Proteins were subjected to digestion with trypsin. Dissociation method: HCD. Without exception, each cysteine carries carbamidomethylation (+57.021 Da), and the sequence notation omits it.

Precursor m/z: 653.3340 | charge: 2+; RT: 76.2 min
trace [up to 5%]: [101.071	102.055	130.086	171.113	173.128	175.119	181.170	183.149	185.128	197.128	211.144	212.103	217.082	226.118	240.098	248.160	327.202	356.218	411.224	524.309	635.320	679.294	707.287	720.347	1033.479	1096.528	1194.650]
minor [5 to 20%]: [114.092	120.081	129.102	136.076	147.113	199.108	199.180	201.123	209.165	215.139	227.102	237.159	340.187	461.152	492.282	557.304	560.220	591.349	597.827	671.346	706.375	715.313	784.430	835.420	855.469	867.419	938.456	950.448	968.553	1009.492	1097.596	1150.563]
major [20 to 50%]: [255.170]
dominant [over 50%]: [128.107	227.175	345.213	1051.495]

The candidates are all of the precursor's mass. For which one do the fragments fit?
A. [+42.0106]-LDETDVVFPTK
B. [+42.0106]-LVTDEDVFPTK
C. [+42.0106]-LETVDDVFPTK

Selected: B, [+42.0106]-LVTDEDVFPTK.

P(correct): 0.99
Peaks accounted for: 102.055 = immonium E; 120.081 = immonium F; 128.107 = a1; 129.102 = y1-H2O; 130.086 = y1-NH3; 147.113 = y1; 171.113 = PT-CO internal; 173.128 = VT-CO internal; 199.108 = PT internal; 201.123 = VT internal; 217.082 = TD internal; 227.175 = a2; 237.159 = b2-H2O; 248.160 = y2; 255.170 = b2; 327.202 = y3-H2O; 345.213 = y3; 356.218 = b3; 461.152 = TDED internal; 492.282 = y4; 591.349 = y5; 706.375 = y6; 715.313 = b6; 835.420 = y7; 950.448 = y8; 1033.479 = y9-H2O; 1051.495 = y9; 1150.563 = y10